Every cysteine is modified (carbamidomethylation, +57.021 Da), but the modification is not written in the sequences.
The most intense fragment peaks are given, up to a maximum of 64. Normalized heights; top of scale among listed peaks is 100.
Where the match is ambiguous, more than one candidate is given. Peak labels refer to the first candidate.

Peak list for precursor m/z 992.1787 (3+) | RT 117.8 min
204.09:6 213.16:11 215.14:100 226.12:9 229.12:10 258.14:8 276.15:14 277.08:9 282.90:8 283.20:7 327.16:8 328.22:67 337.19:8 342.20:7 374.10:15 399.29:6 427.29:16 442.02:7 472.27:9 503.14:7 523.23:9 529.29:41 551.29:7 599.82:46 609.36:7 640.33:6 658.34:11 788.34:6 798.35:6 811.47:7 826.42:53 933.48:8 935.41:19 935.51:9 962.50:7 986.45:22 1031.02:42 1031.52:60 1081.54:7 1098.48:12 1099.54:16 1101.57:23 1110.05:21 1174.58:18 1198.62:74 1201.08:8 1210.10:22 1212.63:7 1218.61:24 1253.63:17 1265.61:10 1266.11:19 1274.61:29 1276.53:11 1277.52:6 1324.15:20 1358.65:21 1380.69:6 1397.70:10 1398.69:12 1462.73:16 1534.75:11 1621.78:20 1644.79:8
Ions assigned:
y2: 276.15
y4: 472.27
y5: 529.29
y6: 658.34
y8: 826.42
y9: 986.45
y10: 1099.54
y11: 1212.63
y13: 1397.70
y14: 1534.75
y15: 1621.78
y19^2+: 1031.02
y20^2+: 1081.54
y21^2+: 1110.05
y22^2+: 1174.58
y23^2+: 1210.10
y24^2+: 1274.61
y25^2+: 1324.15
y26^2+: 1380.69
b2: 215.14
b3: 328.22
b4: 427.29
y2-18: 258.14
y6-18: 640.33
y23-18^2+: 1201.08
y24-18^2+: 1265.61
y24-17^2+: 1266.11
b6-18: 609.36
a4: 399.29
int. LV: 213.16
int. PQ: 226.12
int. VE: 229.12
int. TPQ: 327.16
int. LVE: 342.20
y19^2+ M+1: 1031.52
y13 M+1: 1398.69
Peptide call: TLLVEAEGTPQTISHNALLCPAEGPVEK - 0.99
Mods: only the fixed ones | Chemical formula: C129H212N34O44S | Mass error: +0.9 ppm | Backbone bonds with an ion: 19 of 27 | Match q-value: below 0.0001 | Protein: Alpha-2-macroglobulin-like (LOC115569121, A0A671ULM8) | Neutral mass: 2973.514 Da | Order not fixed by the main ion series: T1-L2, P10-I13, N16-A17, P21-A22, P25-V26, E27-K28

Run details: Sample origin: Sparus aurata. The sample: material: skin mucus; treatment: hypoxia. The proteins had been digested by trypsin. The instrument used was Q Exactive.